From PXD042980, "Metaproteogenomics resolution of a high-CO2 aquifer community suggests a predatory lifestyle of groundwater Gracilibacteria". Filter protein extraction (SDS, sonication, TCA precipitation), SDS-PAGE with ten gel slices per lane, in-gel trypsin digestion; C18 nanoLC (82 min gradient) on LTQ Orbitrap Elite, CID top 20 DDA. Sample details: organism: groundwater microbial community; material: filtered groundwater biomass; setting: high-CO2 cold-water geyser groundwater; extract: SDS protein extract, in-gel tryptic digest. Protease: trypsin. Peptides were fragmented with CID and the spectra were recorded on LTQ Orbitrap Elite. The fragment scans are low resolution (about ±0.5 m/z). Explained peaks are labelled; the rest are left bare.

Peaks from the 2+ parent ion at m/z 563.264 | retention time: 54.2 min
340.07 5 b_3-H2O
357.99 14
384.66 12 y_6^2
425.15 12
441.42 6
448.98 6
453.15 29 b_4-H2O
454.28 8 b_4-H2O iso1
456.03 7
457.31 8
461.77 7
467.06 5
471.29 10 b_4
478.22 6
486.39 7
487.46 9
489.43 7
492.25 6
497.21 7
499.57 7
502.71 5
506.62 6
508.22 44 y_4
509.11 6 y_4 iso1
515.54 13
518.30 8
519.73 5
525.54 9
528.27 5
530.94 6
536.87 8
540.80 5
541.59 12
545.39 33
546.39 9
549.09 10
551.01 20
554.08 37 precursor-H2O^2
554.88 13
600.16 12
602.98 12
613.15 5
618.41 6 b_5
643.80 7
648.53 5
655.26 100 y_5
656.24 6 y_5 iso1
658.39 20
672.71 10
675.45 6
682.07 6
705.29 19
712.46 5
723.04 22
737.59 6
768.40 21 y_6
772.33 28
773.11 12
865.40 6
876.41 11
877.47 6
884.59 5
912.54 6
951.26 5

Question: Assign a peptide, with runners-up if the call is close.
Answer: EDLLFDM(+15.99)AR
Confidence in the match: 95%

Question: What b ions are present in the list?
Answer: b4 and b5.

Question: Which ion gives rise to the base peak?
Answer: The ion observed at m/z 655.26 is y_5. It represents the last 5 residues (FDMAR), charge 1+.

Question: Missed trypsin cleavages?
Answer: No.

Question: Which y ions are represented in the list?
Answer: y4, y5 and y6.